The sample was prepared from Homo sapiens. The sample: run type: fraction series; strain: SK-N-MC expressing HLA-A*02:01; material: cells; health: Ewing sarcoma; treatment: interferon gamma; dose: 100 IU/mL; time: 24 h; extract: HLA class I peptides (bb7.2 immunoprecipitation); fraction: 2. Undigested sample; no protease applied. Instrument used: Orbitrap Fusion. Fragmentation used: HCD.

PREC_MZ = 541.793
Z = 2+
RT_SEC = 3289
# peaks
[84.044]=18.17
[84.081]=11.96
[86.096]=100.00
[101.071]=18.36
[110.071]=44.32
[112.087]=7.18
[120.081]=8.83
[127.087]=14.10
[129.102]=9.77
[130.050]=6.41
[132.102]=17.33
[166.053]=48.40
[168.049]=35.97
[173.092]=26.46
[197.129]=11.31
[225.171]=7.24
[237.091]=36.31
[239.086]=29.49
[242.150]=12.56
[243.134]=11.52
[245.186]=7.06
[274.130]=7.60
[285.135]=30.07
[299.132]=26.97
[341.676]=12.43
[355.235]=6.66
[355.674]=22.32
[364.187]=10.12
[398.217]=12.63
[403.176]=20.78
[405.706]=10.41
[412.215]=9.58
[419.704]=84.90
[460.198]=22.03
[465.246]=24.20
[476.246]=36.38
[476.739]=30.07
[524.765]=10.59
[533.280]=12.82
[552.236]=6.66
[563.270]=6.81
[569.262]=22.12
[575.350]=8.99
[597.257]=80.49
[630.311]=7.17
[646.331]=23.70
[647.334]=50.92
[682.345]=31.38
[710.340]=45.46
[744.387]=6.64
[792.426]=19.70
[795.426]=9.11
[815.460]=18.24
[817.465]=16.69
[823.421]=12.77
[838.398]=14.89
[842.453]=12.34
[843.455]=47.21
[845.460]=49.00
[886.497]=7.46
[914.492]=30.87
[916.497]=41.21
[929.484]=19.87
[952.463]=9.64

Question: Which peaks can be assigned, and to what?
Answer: 132.102 [y1] | 245.186 [y2] | 398.217 [y7^2+] | 403.176 [b3] | 460.198 [b4] | 597.257 [b5] | 299.132 [b5^2+] | 710.340 [b6] | 355.674 [b6^2+] | 838.398 [b7] | 419.704 [b7^2+] | 476.246 [b8^2+] | 355.235 [y3-H2O] | 569.262 [a5] | 682.345 [a6] | 533.280 [p-NH3^2+] | 84.044 [Q-NH3 immonium] | 86.096 [L/I immonium] | 101.071 [Q immonium] | 110.071 [H immonium] | 112.087 [R-NH3 immonium]

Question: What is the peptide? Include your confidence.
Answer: RMDGHIQLI (almost certain, 99%)
Looks chimeric with: GPHDRFIEL (2+), giving 563.270 [b5] | 792.426 [y6] | 823.421 [b7] | 929.484 [y7] | 952.463 [b8]